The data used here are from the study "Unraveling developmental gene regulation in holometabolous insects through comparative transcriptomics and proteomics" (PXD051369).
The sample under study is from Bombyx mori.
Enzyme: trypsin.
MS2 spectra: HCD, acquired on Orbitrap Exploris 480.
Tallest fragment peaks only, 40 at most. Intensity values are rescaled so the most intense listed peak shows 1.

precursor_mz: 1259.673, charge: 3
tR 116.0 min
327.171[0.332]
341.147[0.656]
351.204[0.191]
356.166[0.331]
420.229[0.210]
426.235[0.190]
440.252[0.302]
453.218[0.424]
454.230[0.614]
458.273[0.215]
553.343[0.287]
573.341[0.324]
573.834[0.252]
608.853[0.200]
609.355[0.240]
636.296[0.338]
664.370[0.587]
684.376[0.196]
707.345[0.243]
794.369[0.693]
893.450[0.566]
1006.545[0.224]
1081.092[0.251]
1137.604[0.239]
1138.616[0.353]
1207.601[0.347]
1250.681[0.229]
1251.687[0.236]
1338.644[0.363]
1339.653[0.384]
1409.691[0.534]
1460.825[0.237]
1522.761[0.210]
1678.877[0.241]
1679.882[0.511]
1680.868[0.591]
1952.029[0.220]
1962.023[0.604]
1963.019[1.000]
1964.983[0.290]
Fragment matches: 420.229 (y(3)); 636.296 (y(5)); 707.345 (y(6)); 794.369 (y(7)); 893.450 (y(8)); 1207.601 (y(11)); 1338.644 (y(12)); 1409.691 (y(13)); 1522.761 (y(14)); 1962.023 (y(19)); 356.166 (b(3)); 453.218 (b(4)); 341.147 (PDQ internal); 440.252 (PTGAL internal); 454.230 (IPDQ internal); 664.370 (PIPDQL internal); 1339.653 (y(12)+i); 1963.019 (y(19)+i)
Proposed peptide: C[Pyro-carbamidomethyl]LVPIPDQLPLSIAAMLPTGALLAMNTVVSASEC[Carbamidomethyl]LK
How sure: possible
Precursor neutral mass: 3775.997 Da